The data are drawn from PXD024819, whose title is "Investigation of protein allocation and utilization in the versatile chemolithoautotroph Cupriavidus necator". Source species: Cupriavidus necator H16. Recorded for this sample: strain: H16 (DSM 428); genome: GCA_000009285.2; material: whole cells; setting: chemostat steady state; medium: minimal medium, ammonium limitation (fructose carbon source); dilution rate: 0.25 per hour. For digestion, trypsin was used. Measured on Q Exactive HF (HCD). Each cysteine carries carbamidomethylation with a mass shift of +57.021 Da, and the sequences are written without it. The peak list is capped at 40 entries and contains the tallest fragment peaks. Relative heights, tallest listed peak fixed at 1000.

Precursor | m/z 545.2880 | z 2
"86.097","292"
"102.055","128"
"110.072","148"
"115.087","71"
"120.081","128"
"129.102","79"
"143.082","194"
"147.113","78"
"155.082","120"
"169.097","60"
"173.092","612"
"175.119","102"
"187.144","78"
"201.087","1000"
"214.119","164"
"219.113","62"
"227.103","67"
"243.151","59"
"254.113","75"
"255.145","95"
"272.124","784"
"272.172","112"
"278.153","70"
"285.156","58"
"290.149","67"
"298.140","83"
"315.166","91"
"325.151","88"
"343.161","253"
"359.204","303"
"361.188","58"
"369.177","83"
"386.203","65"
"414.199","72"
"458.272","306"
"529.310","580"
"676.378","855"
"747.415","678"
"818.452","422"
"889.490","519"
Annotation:
175.119 y1 +R
272.172 y2 +P
359.204 y3 +S
458.272 y4 +V
529.310 y5 +A
676.378 y6 +F
747.415 y7 +A
818.452 y8 +A
889.490 y9 +A
201.087 b2 +AE
272.124 b3 +A
343.161 b4 +A
414.199 b5 +A
255.145 y2-NH3
254.113 b3-H2O
325.151 b4-H2O
173.092 a2
315.166 a4
386.203 a5
115.087 internal AA-CO
143.082 internal AA
214.119 internal AAA
219.113 internal AF
290.149 internal AAF
361.188 internal AAAF
102.055 Imm-E
120.081 Imm-F
Top candidate: AEAAAFAVSPR
Certainty: 99%
Other possibilities: none
Formula: C48H76N14O15; Share of listed intensity explained: 86%; Cleavages seen: 9 of 10; Taxon: Cupriavidus necator; Residues whose order the peaks leave open: A1-E2